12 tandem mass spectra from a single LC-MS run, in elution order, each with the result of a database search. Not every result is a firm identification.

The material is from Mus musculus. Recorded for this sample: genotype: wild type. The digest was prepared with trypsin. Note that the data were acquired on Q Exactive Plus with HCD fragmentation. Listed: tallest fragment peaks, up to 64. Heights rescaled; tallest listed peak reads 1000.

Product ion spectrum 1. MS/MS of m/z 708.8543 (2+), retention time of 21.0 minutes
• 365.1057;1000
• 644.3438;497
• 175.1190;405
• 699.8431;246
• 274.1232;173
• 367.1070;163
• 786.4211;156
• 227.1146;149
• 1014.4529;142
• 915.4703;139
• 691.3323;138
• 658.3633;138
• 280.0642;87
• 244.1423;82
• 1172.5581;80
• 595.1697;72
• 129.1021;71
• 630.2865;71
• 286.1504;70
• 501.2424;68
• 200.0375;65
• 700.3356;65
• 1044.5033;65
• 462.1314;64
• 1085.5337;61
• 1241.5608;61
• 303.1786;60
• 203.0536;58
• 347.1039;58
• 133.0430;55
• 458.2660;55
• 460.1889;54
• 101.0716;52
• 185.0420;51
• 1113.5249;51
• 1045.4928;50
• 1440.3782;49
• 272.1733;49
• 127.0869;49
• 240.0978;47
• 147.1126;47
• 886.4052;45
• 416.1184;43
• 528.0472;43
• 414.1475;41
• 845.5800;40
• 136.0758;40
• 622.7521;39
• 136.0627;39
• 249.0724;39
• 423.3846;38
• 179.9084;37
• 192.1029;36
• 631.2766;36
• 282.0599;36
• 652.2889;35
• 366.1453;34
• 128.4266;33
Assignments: 175.1190 (y1); 303.1786 (y2); 658.3633 (y6); 786.4211 (y7); 915.4703 (y8); 1044.5033 (y9); 1172.5581 (y10); 244.1423 (b2); 501.2424 (b4); 630.2865 (b5); 886.4052 (b8); 1014.4529 (b9); 1113.5249 (b10); 286.1504 (y2-NH3); 227.1146 (b2-NH3); 1085.5337 (a10); 699.8431 (precursor-NH3^2); 101.0716 (immonium Q)
Likeliest peptide: SRQEEQGAQVQR as its M+1 isotope
Assignment confidence: very high
Formula: C55H94N22O22; Matched intensity: 36%; Protein: Calcium-binding and coiled-coil domain-containing protein 1 (Calcoco1, Q8CGU1)

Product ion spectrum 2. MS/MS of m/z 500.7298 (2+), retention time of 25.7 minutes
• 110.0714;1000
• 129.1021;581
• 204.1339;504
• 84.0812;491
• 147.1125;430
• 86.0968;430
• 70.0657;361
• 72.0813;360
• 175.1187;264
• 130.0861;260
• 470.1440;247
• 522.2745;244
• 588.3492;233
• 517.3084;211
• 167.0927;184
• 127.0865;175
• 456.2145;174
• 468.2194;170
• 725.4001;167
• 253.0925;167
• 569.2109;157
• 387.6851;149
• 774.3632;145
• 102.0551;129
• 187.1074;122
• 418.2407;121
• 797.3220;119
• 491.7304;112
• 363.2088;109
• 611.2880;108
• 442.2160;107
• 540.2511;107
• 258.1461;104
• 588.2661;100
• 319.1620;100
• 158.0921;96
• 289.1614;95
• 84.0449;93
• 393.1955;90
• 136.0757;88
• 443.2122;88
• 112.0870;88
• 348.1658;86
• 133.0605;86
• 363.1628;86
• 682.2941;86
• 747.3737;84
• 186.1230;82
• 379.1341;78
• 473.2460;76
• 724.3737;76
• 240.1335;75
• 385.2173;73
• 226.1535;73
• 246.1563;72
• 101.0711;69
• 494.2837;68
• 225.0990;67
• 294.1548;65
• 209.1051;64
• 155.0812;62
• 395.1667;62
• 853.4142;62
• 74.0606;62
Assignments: 147.1125 (y1); 204.1339 (y2); 319.1620 (y3); 725.4001 (y6); 443.2122 (y7^2); 470.1440 (b3); 569.2109 (b4); 682.2941 (b5); 797.3220 (b6); 129.1021 (y1-H2O); 130.0861 (y1-NH3); 186.1230 (y2-H2O); 187.1074 (y2-NH3); 491.7304 (precursor-H2O^2); 72.0813 (immonium V); 84.0812 (immonium K-NH3); 86.0968 (immonium L/I); 110.0714 (immonium H)
Likeliest peptide: DC(+57.02)H(+57.02)VIDGK
Assignment confidence: moderate

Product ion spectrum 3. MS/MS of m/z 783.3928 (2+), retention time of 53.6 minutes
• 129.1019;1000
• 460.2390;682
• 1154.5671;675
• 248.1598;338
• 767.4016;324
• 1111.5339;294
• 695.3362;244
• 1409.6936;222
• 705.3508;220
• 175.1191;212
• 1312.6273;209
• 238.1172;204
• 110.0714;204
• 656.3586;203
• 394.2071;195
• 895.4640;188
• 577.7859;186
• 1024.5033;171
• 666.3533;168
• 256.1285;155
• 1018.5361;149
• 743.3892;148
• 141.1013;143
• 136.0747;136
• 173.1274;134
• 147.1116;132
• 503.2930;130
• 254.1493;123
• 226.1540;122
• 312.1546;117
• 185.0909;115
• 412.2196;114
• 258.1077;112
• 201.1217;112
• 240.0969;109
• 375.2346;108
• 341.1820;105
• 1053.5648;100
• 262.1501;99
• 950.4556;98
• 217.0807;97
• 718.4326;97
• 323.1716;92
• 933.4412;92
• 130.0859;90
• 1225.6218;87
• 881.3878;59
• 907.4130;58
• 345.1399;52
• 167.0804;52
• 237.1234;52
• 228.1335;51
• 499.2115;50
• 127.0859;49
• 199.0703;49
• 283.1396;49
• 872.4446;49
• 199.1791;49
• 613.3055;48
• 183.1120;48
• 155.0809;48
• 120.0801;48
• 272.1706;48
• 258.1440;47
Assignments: 147.1116 (y1); 248.1598 (y2); 460.2390 (y4); 656.3586 (y6); 743.3892 (y7); 872.4446 (y8); 1154.5671 (y11); 577.7859 (y11^2); 1225.6218 (y12); 613.3055 (y12^2); 1312.6273 (y13); 1409.6936 (y14); 705.3508 (y14^2); 254.1493 (b2); 341.1820 (b3); 412.2196 (b4); 130.0859 (y1-NH3); 323.1716 (b3-H2O); 394.2071 (b4-H2O); 129.1019 (a1); 226.1540 (a2); 127.0859 (internal PG-CO); 155.0809 (internal PG); 167.0804 (internal PS-H2O); 185.0909 (internal PS); 199.0703 (internal ES-H2O); 217.0807 (internal ES); 238.1172 (internal PSA-H2O); 240.0969 (internal QE-H2O); 256.1285 (internal PSA); 258.1077 (internal QE); 283.1396 (internal PGQ); 312.1546 (internal VPD); 345.1399 (internal QES); 499.2115 (internal PGQES)
Likeliest peptide: (+57.02)-VPSAPGQESPVPDTK
Assignment confidence: moderate

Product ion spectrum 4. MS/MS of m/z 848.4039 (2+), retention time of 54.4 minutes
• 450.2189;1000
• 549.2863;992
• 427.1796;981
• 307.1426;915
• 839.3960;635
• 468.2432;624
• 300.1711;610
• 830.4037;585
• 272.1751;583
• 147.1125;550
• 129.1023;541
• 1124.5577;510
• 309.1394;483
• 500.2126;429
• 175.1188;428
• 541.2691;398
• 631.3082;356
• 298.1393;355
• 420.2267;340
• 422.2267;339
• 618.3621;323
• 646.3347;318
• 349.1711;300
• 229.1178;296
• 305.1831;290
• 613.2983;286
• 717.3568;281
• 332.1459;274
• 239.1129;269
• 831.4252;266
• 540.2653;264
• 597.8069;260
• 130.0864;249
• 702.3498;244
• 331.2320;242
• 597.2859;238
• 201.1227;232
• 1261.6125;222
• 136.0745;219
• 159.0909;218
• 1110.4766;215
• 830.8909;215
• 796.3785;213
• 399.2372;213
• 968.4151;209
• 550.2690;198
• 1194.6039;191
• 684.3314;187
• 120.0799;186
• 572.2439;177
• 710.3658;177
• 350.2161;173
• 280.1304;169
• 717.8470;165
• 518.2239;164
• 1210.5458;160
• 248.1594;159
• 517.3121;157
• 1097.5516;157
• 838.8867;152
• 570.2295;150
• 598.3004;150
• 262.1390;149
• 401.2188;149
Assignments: 147.1125 (y1); 248.1594 (y2); 305.1831 (y3); 468.2432 (y4); 597.2859 (y5); 710.3658 (y6); 1124.5577 (y10); 1261.6125 (y11); 631.3082 (y11^2); 572.2439 (b5); 129.1023 (y1-H2O); 130.0864 (y1-NH3); 968.4151 (b9-H2O); 1210.5458 (b11-H2O); 839.3960 (precursor-H2O^2); 120.0799 (immonium F); 136.0745 (immonium Y)
Likeliest peptide: Q(+0.98)GTFHSQQALEYGTK
Assignment confidence: moderate

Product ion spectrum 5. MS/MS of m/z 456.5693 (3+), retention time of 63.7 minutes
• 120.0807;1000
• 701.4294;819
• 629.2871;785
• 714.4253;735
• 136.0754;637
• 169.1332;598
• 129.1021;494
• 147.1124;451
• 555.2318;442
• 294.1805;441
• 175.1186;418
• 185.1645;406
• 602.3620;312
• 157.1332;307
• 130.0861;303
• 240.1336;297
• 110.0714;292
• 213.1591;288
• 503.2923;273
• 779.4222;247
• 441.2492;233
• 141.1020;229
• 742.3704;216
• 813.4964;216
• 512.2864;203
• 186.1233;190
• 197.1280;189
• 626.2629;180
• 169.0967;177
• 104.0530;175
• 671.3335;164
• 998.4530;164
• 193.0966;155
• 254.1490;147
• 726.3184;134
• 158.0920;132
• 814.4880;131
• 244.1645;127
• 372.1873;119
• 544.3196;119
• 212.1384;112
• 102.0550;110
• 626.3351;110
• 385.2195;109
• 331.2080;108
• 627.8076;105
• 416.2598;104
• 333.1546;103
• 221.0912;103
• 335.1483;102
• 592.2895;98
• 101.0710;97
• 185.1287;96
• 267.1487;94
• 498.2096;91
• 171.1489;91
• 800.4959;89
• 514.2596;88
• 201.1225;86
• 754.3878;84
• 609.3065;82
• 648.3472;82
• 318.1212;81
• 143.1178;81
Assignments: 147.1124 (y1); 294.1805 (y2); 441.2492 (y3); 512.2864 (y4); 754.3878 (y7); 998.4530 (y9); 592.2895 (y10^2); 627.8076 (y11^2); 185.1287 (b2); 671.3335 (b6); 742.3704 (b7); 129.1021 (y1-H2O); 130.0861 (y1-NH3); 609.3065 (y5-NH3); 157.1332 (a2); 333.1546 (internal NAF); 372.1873 (internal AK(+57.02)D); 102.0550 (immonium E); 120.0807 (immonium F)
Likeliest peptide: IAK(+57.02)DEGANAFFK
Assignment confidence: moderate

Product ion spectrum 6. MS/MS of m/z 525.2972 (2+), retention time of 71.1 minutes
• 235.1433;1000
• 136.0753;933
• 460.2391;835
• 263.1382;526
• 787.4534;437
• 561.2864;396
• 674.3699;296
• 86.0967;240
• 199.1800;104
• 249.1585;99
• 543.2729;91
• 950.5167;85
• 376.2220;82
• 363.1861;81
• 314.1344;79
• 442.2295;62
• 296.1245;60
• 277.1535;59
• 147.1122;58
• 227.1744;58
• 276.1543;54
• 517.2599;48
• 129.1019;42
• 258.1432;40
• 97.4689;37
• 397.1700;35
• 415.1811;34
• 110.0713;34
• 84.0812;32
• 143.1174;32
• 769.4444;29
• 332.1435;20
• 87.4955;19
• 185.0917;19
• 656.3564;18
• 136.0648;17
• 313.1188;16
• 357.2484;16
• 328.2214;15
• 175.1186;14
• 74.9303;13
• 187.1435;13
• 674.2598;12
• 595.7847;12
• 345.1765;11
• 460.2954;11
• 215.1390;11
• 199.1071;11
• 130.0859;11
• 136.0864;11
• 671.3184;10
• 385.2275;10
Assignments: 147.1122 (y1); 276.1543 (y2); 363.1861 (y3); 460.2391 (y4); 561.2864 (y5); 674.3699 (y6); 787.4534 (y7); 950.5167 (y8); 263.1382 (b2); 376.2220 (b3); 129.1019 (y1-H2O); 130.0859 (y1-NH3); 258.1432 (y2-H2O); 345.1765 (y3-H2O); 442.2295 (y4-H2O); 543.2729 (y5-H2O); 656.3564 (y6-H2O); 769.4444 (y7-H2O); 385.2275 (y7-H2O^2); 235.1433 (a2); 185.0917 (internal PS); 187.1435 (internal IT-CO); 199.1071 (internal TP); 199.1800 (internal LI-CO); 215.1390 (internal IT); 227.1744 (internal LI); 249.1585 (internal YL-CO); 277.1535 (internal YL); 296.1245 (internal PSE-H2O); 314.1344 (internal PSE); 328.2214 (internal LIT); 415.1811 (internal TPSE); 84.0812 (immonium K-NH3); 86.0967 (immonium L/I); 136.0753 (immonium Y)
Likeliest peptide: VYLITPSEK
Assignment confidence: very high
Formula: C49H80N10O15; Matched intensity: 94%; Protein: Syntaxin-binding protein 1 (Stxbp1, O08599)

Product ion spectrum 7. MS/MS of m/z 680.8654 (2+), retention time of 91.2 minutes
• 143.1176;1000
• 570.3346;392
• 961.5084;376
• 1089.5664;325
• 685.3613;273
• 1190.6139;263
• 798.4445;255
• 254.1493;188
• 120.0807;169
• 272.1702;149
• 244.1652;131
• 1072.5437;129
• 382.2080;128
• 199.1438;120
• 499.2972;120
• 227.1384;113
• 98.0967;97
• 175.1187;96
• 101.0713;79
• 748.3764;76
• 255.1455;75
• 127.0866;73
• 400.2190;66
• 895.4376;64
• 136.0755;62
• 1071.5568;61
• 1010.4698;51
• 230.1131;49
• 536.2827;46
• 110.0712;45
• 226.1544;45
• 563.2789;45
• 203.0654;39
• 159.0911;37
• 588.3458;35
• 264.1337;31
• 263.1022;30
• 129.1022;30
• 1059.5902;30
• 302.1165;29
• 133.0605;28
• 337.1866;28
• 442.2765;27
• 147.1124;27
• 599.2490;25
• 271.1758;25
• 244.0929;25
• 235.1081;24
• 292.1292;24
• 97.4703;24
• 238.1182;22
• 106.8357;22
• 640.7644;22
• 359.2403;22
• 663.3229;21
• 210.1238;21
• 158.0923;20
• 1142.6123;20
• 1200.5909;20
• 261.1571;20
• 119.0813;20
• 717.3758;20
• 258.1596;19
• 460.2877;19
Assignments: 175.1187 (y1); 272.1702 (y2); 442.2765 (y4); 499.2972 (y5); 570.3346 (y6); 685.3613 (y7); 798.4445 (y8); 961.5084 (y9); 1190.6139 (y11); 400.2190 (b3); 563.2789 (b4); 158.0923 (y1-NH3); 255.1455 (y2-NH3); 536.2827 (y10-H2O^2); 254.1493 (b2-H2O); 382.2080 (b3-H2O); 143.1176 (a1); 244.1652 (a2); 230.1131 (internal TQ); 244.0929 (internal DAG); 264.1337 (internal QY-CO); 292.1292 (internal QY); 101.0713 (immonium Q); 136.0755 (immonium Y)
Likeliest peptide: (+57.02)-ITQYLDAGGIPR
Assignment confidence: high
Formula: C60H97N17O19; Matched intensity: 66%; Protein: Calcium/calmodulin-dependent protein kinase type II subunit alpha (Camk2a, P11798)

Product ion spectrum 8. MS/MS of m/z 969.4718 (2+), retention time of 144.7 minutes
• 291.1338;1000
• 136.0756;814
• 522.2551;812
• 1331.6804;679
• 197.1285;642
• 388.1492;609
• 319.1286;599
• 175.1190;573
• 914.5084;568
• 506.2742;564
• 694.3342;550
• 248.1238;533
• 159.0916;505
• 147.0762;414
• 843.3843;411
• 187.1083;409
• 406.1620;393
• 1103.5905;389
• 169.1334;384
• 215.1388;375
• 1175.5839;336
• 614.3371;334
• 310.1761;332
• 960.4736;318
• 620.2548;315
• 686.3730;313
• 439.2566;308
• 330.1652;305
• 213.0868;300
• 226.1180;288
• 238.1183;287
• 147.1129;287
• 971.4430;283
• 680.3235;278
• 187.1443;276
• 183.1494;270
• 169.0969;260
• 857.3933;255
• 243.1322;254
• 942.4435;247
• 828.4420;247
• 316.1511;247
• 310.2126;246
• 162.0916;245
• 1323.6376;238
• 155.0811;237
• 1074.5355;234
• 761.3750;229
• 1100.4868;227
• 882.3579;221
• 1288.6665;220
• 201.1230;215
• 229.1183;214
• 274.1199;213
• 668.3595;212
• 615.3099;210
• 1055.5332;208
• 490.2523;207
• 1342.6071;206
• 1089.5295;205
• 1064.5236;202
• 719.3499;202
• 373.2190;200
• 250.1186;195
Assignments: 147.1129 (y1); 1089.5295 (y9); 215.1388 (b2); 330.1652 (b3); 615.3099 (b5); 1323.6376 (b11); 197.1285 (b2-H2O); 187.1443 (a2); 960.4736 (precursor-H2O^2); 159.0916 (immonium W)
Likeliest peptide: TIDWVSFVEVM(+15.99)PQNQ(+0.98)K
Assignment confidence: very low
Alternatives: TIDWVSFVEVM(+15.99)PQ(+0.98)NQK [very low]; TIDWVSFVEVM(+15.99)PQN(+0.98)QK [very low]
The peaks do not settle the modification site.

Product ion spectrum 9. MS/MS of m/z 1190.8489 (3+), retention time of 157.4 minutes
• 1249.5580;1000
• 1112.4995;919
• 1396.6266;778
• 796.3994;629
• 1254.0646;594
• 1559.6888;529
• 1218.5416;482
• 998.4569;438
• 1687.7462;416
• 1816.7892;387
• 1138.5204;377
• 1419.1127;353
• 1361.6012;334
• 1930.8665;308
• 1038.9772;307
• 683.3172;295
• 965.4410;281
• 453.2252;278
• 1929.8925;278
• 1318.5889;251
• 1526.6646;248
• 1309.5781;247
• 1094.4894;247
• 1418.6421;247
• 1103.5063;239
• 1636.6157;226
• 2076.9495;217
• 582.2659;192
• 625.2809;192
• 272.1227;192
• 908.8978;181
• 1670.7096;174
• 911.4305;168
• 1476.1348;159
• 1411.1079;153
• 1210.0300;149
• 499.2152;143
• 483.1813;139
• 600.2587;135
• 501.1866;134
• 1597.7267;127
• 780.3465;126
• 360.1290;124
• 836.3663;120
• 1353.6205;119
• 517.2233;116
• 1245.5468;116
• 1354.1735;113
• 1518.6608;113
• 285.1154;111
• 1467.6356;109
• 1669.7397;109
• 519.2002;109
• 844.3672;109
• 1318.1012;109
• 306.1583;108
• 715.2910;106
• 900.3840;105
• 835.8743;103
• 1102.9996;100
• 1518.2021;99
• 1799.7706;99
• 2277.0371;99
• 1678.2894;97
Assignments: 306.1583 (y2); 453.2252 (y3); 582.2659 (y4); 683.3172 (y5); 796.3994 (y6); 911.4305 (y7); 998.4569 (y8); 1112.4995 (y9); 1249.5580 (y10); 625.2809 (y10^2); 1396.6266 (y11); 1559.6888 (y12); 780.3465 (y12^2); 1687.7462 (y13); 1816.7892 (y14); 908.8978 (y14^2); 965.4410 (y15^2); 2076.9495 (y16); 1038.9772 (y16^2); 1102.9996 (y17^2); 1138.5204 (y18^2); 1218.5416 (y19^2); 1254.0646 (y20^2); 1361.6012 (y22^2); 1419.1127 (y23^2); 1476.1348 (y24^2); 1526.6646 (y25^2); 272.1227 (b3); 517.2233 (b6); 1094.4894 (y9-H2O); 1669.7397 (y13-H2O); 1670.7096 (y13-NH3); 1799.7706 (y14-NH3); 900.3840 (y14-NH3^2); 1210.0300 (y19-NH3^2); 1245.5468 (y20-NH3^2); 1309.5781 (y21-NH3^2); 499.2152 (b6-H2O); 600.2587 (b7-H2O); 715.2910 (b8-NH3); 1103.5063 (y17^2 isotope)
Likeliest peptide: DVGSGTTNN(+0.98)SQAC(+57.02)AQFLEQYFHNSDLTEFMR as its M+2 isotope
Assignment confidence: moderate
Alternatives: DVGSGTTN(+0.98)NSQAC(+57.02)AQFLEQYFHNSDLTEFMR as its M+2 isotope [very low]
Protein: Tripeptidyl-peptidase 1 (Tpp1, O89023)

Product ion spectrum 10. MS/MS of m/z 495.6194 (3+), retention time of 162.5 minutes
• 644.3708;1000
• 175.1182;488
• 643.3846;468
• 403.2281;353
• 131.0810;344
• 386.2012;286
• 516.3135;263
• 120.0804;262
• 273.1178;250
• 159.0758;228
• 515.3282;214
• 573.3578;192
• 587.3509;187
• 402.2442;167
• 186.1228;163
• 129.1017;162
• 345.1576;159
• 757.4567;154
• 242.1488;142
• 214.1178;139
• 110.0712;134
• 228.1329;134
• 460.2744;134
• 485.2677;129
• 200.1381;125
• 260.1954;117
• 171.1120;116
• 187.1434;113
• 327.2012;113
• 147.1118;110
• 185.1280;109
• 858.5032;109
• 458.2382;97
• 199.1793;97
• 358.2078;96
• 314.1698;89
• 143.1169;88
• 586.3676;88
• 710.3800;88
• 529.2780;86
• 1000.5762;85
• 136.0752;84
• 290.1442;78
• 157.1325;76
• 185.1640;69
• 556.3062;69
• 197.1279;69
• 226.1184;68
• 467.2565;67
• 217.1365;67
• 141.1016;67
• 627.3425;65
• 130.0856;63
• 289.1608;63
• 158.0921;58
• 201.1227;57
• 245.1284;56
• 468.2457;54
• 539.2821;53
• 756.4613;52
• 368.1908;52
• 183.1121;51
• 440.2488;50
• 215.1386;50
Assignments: 175.1182 (y1); 290.1442 (y2); 403.2281 (y3); 516.3135 (y4); 587.3509 (y5); 644.3708 (y6); 757.4567 (y7); 858.5032 (y8); 1000.5762 (y10); 159.0758 (b2); 273.1178 (b3); 386.2012 (b4); 485.2677 (b5); 556.3062 (b6); 627.3425 (b7); 158.0921 (y1-NH3); 368.1908 (b4-H2O); 467.2565 (b5-H2O); 468.2457 (b5-NH3); 539.2821 (b6-NH3); 710.3800 (b8-H2O); 131.0810 (a2); 358.2078 (a4); 143.1169 (internal VA-CO); 157.1325 (internal AI-CO); 171.1120 (internal VA); 185.1280 (internal AI); 187.1434 (internal TL-CO); 197.1279 (internal TL-H2O); 200.1381 (internal NL-CO); 215.1386 (internal TL); 228.1329 (internal NL); 242.1488 (internal VAA); 327.2012 (internal NLV)
Likeliest peptide: SANLVAATLGAILN(+0.98)R
Assignment confidence: high
Formula: C64H113N19O21; Matched intensity: 61%; Protein: Hexokinase-1 (Hk1, P17710)

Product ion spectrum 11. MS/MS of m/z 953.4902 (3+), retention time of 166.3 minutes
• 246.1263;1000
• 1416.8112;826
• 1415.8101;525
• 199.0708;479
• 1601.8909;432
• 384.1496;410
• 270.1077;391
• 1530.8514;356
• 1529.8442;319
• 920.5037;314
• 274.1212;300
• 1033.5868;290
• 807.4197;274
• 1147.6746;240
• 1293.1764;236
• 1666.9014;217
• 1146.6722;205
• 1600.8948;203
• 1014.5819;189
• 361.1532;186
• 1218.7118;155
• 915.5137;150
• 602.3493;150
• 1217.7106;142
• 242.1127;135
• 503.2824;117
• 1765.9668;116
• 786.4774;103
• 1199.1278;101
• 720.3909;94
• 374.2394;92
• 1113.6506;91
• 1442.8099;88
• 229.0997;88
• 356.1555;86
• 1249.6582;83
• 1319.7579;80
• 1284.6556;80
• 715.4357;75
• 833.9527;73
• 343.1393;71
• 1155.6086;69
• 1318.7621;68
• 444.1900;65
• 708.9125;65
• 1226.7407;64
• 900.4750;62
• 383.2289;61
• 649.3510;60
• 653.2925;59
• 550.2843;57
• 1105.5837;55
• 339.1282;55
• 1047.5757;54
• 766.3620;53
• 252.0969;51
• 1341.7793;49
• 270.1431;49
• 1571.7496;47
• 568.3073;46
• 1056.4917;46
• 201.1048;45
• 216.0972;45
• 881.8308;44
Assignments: 374.2394 (y3); 503.2824 (y4); 602.3493 (y5); 715.4357 (y6); 786.4774 (y7); 915.5137 (y8); 1014.5819 (y9); 1113.6506 (y10); 1226.7407 (y11); 1442.8099 (y13); 1529.8442 (y14); 1666.9014 (y15); 833.9527 (y15^2); 1765.9668 (y16); 1047.5757 (y20^2); 1155.6086 (y22^2); 1199.1278 (y23^2); 1249.6582 (y24^2); 1293.1764 (y25^2); 274.1212 (b2); 361.1532 (b3); 1284.6556 (y25-NH3^2); 343.1393 (b3-H2O); 444.1900 (b4-H2O); 246.1263 (a2); 1530.8514 (y14 isotope)
Likeliest peptide: C(+57.02)LSTSTDAASVVHSTDLVVEAIVENLK
Assignment confidence: very high
Formula: C121H204N32O45S; Matched intensity: 41%; Protein: Hydroxyacyl-coenzyme A dehydrogenase, mitochondrial (Hadh, Q61425)

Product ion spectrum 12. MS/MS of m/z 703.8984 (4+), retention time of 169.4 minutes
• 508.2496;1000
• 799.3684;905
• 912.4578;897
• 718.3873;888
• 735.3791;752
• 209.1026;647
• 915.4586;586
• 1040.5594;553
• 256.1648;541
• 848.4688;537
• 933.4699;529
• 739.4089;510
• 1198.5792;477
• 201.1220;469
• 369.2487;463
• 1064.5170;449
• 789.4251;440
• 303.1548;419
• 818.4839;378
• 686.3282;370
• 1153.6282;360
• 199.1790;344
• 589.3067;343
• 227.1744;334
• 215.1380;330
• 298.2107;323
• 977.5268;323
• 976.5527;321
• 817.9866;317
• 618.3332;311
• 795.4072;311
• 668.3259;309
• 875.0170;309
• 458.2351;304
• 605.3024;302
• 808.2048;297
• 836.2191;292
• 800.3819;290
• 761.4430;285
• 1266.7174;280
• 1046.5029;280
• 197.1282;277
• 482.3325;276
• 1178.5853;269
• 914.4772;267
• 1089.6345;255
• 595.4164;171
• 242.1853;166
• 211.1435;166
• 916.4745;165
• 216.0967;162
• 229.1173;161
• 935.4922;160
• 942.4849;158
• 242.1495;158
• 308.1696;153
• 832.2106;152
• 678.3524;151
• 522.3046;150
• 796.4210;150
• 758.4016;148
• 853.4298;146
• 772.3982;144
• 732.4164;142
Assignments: 799.3684 (y7); 912.4578 (y8); 1040.5594 (y9); 1153.6282 (y10); 1266.7174 (y11); 761.4430 (y14^2); 817.9866 (y15^2); 209.1026 (b2); 308.1696 (b3); 508.2496 (b5); 605.3024 (b6); 303.1548 (b6^2); 718.3873 (b7); 789.4251 (b8); 933.4699 (b10); 1064.5170 (b11); 589.3067 (b12^2); 678.3524 (y6-CH4SO); 735.3791 (y7-CH4SO); 976.5527 (y9-CH4SO); 1089.6345 (y10-CH4SO); 915.4586 (b10-H2O); 458.2351 (b10-H2O^2); 1046.5029 (b11-H2O); 199.1790 (internal IL-CO); 201.1220 (internal VE-CO); 211.1435 (internal PI); 216.0967 (internal AGS); 227.1744 (internal IL); 229.1173 (internal VE); 242.1495 (internal IAG); 242.1853 (internal LK); 256.1648 (internal LAA); 298.2107 (internal ILA); 369.2487 (internal ILAA); 818.4839 (y15^2 isotope)
Likeliest peptide: AHVEAPIAGSMILAAILLKLGSYGM(+15.99)IR as its M+1 isotope
Assignment confidence: very high
Formula: C127H215N33O34S2; Matched intensity: 67%